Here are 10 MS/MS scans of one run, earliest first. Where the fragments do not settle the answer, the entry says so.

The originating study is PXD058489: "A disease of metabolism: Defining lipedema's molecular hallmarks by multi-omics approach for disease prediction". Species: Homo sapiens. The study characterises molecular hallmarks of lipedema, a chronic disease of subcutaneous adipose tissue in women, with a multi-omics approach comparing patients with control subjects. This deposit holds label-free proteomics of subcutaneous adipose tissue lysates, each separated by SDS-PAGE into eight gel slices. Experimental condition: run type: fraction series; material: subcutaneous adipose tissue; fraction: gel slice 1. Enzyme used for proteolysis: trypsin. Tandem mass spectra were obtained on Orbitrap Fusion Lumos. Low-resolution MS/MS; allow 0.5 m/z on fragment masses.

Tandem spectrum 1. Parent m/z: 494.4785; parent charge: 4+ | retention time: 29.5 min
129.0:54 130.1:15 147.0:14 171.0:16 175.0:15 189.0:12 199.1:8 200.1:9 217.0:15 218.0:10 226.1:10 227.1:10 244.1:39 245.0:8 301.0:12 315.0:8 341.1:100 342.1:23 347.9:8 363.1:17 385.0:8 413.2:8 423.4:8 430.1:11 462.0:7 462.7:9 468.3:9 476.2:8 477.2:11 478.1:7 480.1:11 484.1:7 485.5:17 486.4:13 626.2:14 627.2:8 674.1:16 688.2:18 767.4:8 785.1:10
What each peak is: y1+ +K at 147.0 | y2+ +P at 244.1 | y3+ +P at 341.1 | y3++ at 171.0 | b2+ +TD at 217.0 | y1-H2O+ at 129.0 | y2-H2O+ at 226.1 | a2+ at 189.0
Proposed sequence: TDAKDQSSQGDEEKDPPK 60%

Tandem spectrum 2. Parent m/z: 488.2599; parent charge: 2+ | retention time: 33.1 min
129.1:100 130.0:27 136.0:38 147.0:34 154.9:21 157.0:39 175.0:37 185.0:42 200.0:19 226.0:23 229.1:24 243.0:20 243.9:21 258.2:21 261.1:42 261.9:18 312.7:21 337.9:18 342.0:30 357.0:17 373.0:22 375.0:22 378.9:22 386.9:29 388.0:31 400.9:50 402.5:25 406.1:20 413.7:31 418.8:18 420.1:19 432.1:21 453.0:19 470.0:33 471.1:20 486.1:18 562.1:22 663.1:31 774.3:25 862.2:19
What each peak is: y1+ +K at 147.0 | y2+ +N at 261.1 | y5+ +SDV at 562.1 | y6+ +T at 663.1 | y8+ +AQ at 862.2 | b2+ +LA at 185.0 | y1-H2O+ at 129.1 | y2-H2O+ at 243.0 | y2-NH3+ at 243.9 | y3-H2O+ at 342.0 | y7-NH3+ at 774.3 | a2+ at 157.0
Proposed sequence: LAQTSDVNK 90%
Mods: none; Elemental formula: C40H70N12O16; Theoretical neutral mass: 974.5033 Da; Mass error: +2.0 ppm; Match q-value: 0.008; From protein: Rho GTPase-activating protein 17 (ARHGAP17, Q68EM7); Organism: Homo sapiens; Order not shown by the fragments: S5-V7

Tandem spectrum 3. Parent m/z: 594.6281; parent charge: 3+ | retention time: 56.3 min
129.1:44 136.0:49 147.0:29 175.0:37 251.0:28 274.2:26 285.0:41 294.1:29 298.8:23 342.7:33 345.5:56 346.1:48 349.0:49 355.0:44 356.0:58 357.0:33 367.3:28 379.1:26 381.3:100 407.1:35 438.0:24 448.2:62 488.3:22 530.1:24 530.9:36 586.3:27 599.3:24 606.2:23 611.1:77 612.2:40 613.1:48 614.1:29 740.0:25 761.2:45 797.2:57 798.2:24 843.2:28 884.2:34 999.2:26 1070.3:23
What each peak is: none made
Proposed sequence: no confident match

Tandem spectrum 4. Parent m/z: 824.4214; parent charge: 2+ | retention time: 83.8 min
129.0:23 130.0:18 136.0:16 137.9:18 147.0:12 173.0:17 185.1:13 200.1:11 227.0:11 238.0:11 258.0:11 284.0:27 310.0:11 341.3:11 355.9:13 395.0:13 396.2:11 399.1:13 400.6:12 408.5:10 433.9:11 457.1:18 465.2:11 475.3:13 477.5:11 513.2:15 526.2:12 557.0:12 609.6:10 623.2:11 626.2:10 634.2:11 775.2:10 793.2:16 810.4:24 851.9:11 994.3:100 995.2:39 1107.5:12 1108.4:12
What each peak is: y7+ at 810.4 | y9+ +PS at 994.3 | y10+ +L at 1107.5 | b3+ +GPE at 284.0 | b4+ +G at 341.3 | y7-NH3+ at 793.2 | a6+ at 513.2 | a7+ at 626.2 | y9+ isotope at 995.2
Proposed sequence: GPEGSLLPSPPPSQER 90%
Mods: none; Elemental formula: C71H114N20O25; Theoretical neutral mass: 1646.8264 Da; Mass error: +1.1 ppm; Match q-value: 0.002; From protein: Transforming acidic coiled-coil-containing protein 2 (TACC2, O95359); Organism: Homo sapiens; Order not shown by the fragments: G1-E3, S5-L6, P8-S9, P10-R16

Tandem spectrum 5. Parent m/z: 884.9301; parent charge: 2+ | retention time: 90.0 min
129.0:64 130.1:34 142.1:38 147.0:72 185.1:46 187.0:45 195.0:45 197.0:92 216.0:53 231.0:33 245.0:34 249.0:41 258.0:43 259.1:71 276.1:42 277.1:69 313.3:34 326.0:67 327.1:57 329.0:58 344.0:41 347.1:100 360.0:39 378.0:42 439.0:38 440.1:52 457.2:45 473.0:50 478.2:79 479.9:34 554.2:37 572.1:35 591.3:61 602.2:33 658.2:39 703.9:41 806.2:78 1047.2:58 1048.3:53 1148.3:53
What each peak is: none made
Proposed sequence: no confident match

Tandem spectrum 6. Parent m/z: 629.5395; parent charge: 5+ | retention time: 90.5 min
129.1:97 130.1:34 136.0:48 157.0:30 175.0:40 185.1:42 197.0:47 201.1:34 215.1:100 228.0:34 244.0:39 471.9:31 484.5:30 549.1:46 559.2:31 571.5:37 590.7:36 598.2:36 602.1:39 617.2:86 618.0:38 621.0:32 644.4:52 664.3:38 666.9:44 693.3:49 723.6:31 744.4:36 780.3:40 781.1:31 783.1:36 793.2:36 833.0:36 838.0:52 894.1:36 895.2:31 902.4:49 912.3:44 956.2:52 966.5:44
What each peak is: y2+ +PK at 244.0 | y13++ at 838.0 | y13+++ at 559.2 | y14++ +E at 902.4 | y15++ +K at 966.5 | b14++ at 793.2 | b17++ +NLV at 956.2 | y1-H2O+ at 129.1 | a2+ at 215.1
Proposed sequence: EILNSLDKEAVKEDNLVHWERPQRPK 90%
Mods: none; Elemental formula: C138H223N41O43; Theoretical neutral mass: 3142.6523 Da; Mass error: +2.8 ppm; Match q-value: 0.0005; From protein: Pregnancy zone protein (PZP, P20742); Organism: Homo sapiens; Order not shown by the fragments: E1-V11, N15-V17, H18-R24, P25-K26

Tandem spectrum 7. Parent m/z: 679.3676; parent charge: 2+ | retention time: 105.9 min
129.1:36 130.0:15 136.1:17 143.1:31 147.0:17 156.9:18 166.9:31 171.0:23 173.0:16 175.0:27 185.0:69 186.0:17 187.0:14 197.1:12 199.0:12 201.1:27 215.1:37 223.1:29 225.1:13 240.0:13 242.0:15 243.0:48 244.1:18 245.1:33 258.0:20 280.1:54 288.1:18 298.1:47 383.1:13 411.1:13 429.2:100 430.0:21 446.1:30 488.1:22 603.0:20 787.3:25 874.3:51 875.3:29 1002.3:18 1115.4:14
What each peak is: y1+ +R at 175.0 | y2+ +I at 288.1 | y4+ +AE at 488.1 | y5+ +D at 603.0 | y7+ +AL at 787.3 | y8+ +S at 874.3 | y9+ +Q at 1002.3 | y10+ +L at 1115.4 | b2+ +LE at 243.0 | y1-H2O+ at 156.9 | b2-H2O+ at 225.1 | a2+ at 215.1 | y8+ isotope at 875.3
Proposed sequence: LELQSALDAEIR 90%
Mods: none; Elemental formula: C58H100N16O21; Theoretical neutral mass: 1356.7249 Da; Mass error: -3.1 ppm; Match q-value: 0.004; From protein: Serine/threonine-protein kinase MRCK alpha (CDC42BPA, Q5VT25); Organism: Homo sapiens; Order not shown by the fragments: L1-E2, A6-L7, A9-E10

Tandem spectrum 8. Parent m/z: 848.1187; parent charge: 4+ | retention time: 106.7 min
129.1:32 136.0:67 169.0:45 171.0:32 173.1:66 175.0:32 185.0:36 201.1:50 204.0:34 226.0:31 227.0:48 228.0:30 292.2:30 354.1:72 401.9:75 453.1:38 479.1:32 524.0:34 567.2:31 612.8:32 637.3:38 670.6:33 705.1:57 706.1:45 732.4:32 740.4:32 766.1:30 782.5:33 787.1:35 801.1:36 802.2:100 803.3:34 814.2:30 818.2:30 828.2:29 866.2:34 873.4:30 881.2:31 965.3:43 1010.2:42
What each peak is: y2+ +GK at 204.0 | y4+ +FQ at 479.1 | y6+ +PE at 705.1 | y7+ +P at 802.2 | y8+ +A at 873.4 | b3+ +TDH at 354.1 | b4+ +V at 453.1 | b4++ at 227.0 | b5+ +A at 524.0 | b7+ +LE at 766.1 | b8+ +D at 881.2 | b9+ +E at 1010.2 | b15++ at 814.2 | y7+ isotope at 803.3
Proposed sequence: TDHVALEDEMDADPSFHDSFEQAPPEFQGK 90%
Mods: none; Elemental formula: C147H209N37O54S; Theoretical neutral mass: 3388.4466 Da; Mass error: -0.3 ppm; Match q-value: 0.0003; From protein: ABC-type organic anion transporter ABCA8 (ABCA8, O94911); Organism: Homo sapiens; Order not shown by the fragments: T1-H3, L6-E7, M10-S15, F16-Q22, P25-E26, F27-Q28, G29-K30

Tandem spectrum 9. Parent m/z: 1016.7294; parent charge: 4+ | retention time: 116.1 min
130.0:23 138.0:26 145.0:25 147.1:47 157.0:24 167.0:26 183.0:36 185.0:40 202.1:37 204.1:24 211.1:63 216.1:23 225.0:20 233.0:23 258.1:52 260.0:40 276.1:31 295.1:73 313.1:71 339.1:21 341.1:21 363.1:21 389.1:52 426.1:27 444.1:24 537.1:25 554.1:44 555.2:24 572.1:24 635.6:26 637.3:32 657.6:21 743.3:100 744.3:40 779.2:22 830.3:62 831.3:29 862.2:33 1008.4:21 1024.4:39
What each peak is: none made
Proposed sequence: no peptide assigned

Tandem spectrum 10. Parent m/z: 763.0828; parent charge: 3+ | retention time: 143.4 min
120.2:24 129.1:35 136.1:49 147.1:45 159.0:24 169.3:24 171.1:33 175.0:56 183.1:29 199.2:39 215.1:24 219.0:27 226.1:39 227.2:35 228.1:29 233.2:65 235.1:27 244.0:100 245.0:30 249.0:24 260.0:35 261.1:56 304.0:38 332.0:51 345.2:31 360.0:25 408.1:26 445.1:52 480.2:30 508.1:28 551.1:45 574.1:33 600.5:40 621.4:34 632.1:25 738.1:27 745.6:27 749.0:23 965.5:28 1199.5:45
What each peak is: none made
Proposed sequence: not identified